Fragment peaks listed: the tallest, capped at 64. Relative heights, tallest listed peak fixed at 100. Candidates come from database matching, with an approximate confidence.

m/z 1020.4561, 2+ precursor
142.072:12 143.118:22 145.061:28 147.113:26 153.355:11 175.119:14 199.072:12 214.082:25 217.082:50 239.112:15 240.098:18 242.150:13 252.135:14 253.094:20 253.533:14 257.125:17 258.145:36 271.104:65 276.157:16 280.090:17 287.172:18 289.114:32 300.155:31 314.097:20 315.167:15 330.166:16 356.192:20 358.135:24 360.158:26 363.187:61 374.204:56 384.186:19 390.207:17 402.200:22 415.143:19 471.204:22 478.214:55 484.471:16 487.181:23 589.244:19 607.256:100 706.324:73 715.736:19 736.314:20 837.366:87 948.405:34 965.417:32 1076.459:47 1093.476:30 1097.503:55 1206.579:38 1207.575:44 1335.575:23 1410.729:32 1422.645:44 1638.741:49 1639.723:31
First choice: SGSGLSESEIQQMVEDSEK
Confidence in the match: confident
Alternative assignments: none in contention
Modifications: none
Chemical formula: C81H134N22O37S
Calculated monoisotopic mass: 2038.9001 Da
Precursor mass error: -1.2 ppm
Share of listed intensity explained: 66%
Bonds covered: 14 of 18
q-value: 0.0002
Source protein: Iron-sulfur cluster biogenesis chaperone, mitochondrial (MMYC01_204400, A0A175WA11)
Species: Madurella mycetomatis
Observed mass: 2038.898 Da
Cleavage: one end was not made by the enzyme
Fragment assignments: 145.061 b2+, 147.113 y1+, 199.072 internal-SE-H2O, 214.082 b3-H2O+, 217.082 internal-SE, 242.150 internal-IQ, 257.125 internal-QQ, 258.145 y2-H2O+, 271.104 b4-H2O+, 276.157 y2+, 289.114 b4+, 315.167 internal-GSGL, 330.166 internal-LSE, 360.158 internal-MVE, 363.187 y3+, 374.204 a5+, 384.186 b5-H2O+, 402.200 b5+, 478.214 y4+, 589.244 y5-H2O+, 607.256 y5+, 706.324 y6+, 837.366 y7+, 948.405 y8-NH3+, 965.417 y8+, 1076.459 y9-NH3+, 1093.476 y9+, 1206.579 y10+, 1207.575 y10+ iso1, 1422.645 y12+

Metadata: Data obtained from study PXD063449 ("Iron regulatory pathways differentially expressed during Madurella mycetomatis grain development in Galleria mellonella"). organism=Madurella mycetomatis. Recorded for this sample: strain: MM55; material: mycelia; treatment: iron limitation; time: 7 days; medium: iron-deplete yeast nitrogen base with glucose and glutamine, pH 6.5; extract: SDS lysate, FASP tryptic digest. Cleaved with trypsin. Which instrument and fragmentation? Q Exactive and HCD.